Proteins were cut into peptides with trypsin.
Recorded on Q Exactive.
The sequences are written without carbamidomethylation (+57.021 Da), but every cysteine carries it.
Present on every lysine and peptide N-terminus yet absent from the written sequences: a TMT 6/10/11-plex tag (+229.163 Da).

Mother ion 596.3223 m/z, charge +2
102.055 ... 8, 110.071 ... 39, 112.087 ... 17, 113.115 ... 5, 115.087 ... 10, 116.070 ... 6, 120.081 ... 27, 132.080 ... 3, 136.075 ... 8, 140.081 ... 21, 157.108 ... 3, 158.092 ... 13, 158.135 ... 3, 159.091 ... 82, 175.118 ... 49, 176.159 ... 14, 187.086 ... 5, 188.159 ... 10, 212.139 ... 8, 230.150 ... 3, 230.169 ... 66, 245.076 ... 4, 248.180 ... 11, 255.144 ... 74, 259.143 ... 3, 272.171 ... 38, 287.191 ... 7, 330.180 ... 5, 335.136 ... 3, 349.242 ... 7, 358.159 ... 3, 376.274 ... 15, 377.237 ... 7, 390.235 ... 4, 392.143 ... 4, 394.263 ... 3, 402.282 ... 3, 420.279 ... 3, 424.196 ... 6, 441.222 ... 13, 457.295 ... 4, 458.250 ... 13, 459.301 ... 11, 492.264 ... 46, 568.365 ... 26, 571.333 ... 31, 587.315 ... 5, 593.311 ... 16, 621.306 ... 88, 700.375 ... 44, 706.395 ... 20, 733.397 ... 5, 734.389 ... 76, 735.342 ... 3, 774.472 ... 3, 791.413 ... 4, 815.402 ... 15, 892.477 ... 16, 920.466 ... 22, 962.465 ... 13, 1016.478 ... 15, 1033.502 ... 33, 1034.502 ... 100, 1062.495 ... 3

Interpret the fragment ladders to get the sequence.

The precursor's neutral mass is 1190.630 Da, given m/z 596.3223 and charge 2+.

y ladder (C-terminus first), start = water + proton (19.018):
y1 175.118: +156.100 = R
y2 272.171: +97.053 = P
y3 458.250: +186.079 = W
y4 571.333: +113.083 = L/I
y5 700.375: +129.042 = E
y6 815.402: +115.027 = D
What is left from the last y ion to MH+: 376.24 = F with the terminal +229.16

b series, reading in from the N-terminus, initial value a proton (1.007):
b1 377.237: +376.230 = F with the terminal +229.16
b2 492.264: +115.027 = D
b3 621.306: +129.042 = E
b4 734.389: +113.083 = L/I
b5 920.466: +186.077 = W
Taking water and the last b ion from MH+ leaves 253.16 = a gap that may be P + R (this step gives no order)

Result: FDEIWPR, 1190.629 Da (calculated). The steps do not tell L from I, so the letters chosen there are not shown by the ladders.

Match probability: 0.99
Ions assigned: [(102.055, "immonium E"), (112.087, "immonium R-NH3"), (120.081, "immonium F"), (157.108, "y1-H2O"), (158.092, "y1-NH3"), (159.091, "immonium W"), (175.118, "y1"), (230.169, "whole tag"), (245.076, "internal-DE"), (255.144, "y2-NH3"), (272.171, "y2"), (349.242, "a1"), (358.159, "internal-DEI"), (377.237, "b1"), (441.222, "y3-NH3"), (458.250, "y3"), (492.264, "b2"), (571.333, "y4"), (587.315, "precursor-H2O++"), (593.311, "a3"), (621.306, "b3"), (700.375, "y5"), (706.395, "a4"), (734.389, "b4"), (815.402, "y6"), (892.477, "a5"), (920.466, "b5")]